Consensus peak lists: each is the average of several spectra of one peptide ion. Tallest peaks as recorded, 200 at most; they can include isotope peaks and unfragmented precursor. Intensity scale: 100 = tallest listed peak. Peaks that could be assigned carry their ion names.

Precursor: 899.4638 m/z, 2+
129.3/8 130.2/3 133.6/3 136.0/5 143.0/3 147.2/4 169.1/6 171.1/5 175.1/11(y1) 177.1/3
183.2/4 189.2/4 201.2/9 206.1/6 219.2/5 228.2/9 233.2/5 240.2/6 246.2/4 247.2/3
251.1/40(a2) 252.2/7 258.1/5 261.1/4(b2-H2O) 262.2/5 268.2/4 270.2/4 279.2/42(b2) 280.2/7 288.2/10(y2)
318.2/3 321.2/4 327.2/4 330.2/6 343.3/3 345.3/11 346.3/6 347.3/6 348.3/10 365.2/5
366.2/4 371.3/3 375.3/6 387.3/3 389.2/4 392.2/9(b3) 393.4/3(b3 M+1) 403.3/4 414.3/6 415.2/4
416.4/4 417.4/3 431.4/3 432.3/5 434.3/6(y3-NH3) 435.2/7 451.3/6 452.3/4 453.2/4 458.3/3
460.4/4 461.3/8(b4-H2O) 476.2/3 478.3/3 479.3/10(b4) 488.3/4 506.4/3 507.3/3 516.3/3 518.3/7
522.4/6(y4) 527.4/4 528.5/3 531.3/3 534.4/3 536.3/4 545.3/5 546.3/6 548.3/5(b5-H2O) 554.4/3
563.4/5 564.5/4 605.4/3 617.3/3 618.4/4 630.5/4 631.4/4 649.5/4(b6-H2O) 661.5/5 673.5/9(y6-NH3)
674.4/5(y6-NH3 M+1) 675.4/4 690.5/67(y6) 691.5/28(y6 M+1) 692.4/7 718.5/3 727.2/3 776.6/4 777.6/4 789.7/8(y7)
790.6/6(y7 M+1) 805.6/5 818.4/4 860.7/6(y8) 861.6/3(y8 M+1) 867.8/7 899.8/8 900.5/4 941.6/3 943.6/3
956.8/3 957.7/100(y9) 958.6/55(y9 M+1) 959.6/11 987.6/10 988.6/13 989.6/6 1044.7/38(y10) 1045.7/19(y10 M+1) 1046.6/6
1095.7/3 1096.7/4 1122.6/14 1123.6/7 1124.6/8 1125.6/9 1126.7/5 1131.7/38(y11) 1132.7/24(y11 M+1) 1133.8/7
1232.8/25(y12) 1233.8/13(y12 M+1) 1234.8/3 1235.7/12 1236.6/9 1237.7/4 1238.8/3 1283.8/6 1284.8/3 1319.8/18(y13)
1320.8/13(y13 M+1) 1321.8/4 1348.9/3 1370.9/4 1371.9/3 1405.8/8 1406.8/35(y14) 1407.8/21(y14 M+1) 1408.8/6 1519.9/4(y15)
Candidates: {"MFISSTSSPAVPAAYLR": "99%"}
Molecular formula: C81H128N20O24S; Calculated monoisotopic mass: 1796.9131 Da

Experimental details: Source organism: Zea mays. Fragmentation was done with HCD. Expect fragment mass errors of up to 0.5 m/z.